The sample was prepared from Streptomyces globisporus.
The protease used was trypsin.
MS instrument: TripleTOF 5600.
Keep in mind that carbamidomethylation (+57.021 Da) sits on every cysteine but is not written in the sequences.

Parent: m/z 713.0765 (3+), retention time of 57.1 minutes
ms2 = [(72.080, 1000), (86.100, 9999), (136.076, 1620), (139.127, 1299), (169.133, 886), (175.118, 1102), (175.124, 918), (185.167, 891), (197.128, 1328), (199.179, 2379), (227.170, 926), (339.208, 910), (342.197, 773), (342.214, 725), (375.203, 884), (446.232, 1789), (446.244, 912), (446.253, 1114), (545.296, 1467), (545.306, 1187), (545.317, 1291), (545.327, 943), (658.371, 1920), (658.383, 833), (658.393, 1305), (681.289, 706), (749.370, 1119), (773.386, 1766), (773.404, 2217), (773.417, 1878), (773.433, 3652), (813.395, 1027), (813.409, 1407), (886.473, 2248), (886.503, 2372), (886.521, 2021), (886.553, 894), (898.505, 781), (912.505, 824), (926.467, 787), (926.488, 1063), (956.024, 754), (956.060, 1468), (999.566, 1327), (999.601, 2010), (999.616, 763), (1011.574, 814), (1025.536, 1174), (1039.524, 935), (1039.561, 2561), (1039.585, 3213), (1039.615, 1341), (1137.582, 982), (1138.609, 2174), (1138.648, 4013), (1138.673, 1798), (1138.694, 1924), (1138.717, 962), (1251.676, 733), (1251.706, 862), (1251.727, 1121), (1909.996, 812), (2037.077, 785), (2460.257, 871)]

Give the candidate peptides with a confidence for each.
1. IIEDDRALLVLLDLVAAER (98%)

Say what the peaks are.
175.118  y1
375.203  y3
446.232  y4
545.306  y5
658.393  y6
773.417  y7
886.503  y8
999.566  y9
956.024  y17++
813.409  b7
926.488  b8
1039.585  b9
1138.648  b10
1251.727  b11
199.179  a2
898.505  a8
72.080  Imm-V